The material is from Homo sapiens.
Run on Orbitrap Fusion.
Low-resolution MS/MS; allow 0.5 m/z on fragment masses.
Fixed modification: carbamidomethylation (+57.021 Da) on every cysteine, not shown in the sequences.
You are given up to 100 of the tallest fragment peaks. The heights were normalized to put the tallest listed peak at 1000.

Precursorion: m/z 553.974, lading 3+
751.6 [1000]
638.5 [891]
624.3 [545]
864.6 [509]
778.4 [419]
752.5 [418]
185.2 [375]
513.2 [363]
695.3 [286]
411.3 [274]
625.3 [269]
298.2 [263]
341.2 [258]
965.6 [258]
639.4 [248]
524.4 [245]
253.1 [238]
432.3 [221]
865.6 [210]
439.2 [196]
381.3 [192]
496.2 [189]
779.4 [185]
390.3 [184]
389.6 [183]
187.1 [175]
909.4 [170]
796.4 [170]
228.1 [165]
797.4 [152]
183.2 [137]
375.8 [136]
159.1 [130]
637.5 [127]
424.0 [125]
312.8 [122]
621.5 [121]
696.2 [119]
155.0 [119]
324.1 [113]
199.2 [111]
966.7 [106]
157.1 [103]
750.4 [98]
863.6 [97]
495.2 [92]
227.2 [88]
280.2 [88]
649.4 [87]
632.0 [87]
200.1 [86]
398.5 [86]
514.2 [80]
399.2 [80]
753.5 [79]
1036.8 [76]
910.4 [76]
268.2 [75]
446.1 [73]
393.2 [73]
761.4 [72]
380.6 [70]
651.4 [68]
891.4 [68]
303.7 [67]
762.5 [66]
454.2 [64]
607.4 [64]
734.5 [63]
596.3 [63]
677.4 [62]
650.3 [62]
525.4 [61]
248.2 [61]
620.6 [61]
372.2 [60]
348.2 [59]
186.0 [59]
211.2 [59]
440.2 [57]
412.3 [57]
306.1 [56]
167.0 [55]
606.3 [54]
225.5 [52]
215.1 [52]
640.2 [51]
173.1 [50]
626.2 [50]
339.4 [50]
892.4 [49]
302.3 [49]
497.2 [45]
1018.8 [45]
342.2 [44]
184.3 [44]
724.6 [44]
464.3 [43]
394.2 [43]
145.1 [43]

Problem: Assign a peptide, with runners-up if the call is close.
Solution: HDADGQATLLNLLLR[Label:13C(6)15N(4)], 0.99

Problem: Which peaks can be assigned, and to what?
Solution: 185.2: y1, 253.1: b2, 280.2: y2-H2O, 298.2: y2, 306.1: b3-H2O, 312.8: b6 2+, 324.1: b3, 348.2: b7 2+, 398.5: b8 2+, 411.3: y3, 412.3: y3 M+1, 439.2: b4, 440.2: b4 M+1, 496.2: b5, 497.2: b5 M+1, 524.4: y4, 525.4: y4 M+1, 606.3: b6-H2O, 624.3: b6, 638.5: y5, 639.4: y5 M+1, 695.3: b7, 696.2: b7 M+1, 734.5: y6-NH3, 751.6: y6, 752.5: y6 M+1, 796.4: b8, 864.6: y7, 865.6: y7 M+1, 891.4: b9-H2O, 909.4: b9, 910.4: b9 M+1, 965.6: y8, 966.7: y8 M+1, 1036.8: y9

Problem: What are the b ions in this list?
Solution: b2, b3, b4, b5, b6, b7, b8 and b9.